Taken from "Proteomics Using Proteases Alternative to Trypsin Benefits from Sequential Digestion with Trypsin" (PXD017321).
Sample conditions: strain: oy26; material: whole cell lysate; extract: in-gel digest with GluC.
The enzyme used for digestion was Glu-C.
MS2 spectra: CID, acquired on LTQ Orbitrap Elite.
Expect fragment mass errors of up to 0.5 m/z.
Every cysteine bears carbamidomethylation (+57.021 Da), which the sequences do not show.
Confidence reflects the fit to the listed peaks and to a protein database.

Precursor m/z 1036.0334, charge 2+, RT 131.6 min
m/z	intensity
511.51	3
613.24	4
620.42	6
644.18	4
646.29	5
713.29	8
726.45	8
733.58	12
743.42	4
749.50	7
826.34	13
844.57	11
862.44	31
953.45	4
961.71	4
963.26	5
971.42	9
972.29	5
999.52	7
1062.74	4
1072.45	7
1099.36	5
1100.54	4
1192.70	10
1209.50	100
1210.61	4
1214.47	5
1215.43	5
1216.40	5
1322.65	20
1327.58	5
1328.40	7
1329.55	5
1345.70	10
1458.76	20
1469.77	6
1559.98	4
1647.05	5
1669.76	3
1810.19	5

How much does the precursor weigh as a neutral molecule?
2070.052 Da, where the mass equals 2 times (m/z − 1.00728).

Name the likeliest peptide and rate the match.
(+42.01)-SSKSGLFLPLSSVITSYNE (99%)

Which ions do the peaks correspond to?
y(11) (1209.50) | b(8) (862.44) | b(14) (1458.76) | y(12) (1322.65) | b(8)-H2O (844.57) | y(11)-NH3 (1192.70) | b(13) (1345.70) | y(18)(2+) (971.42) | y(6) (726.45) | b(7) (749.50) | b(10) (1072.45) | y(9) (999.52) | y(13) (1469.77) | b(17) (1810.19) | b(13)-H2O (1327.58) | b(16) (1647.05) | y(5) (613.24) | b(15) (1559.98) | y(11)+i (1210.61)

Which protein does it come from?
Probable dolichyl-diphosphooligosaccharide--protein glycosyltransferase subunit ost2 (ost2, O14238), residues 2 to 20.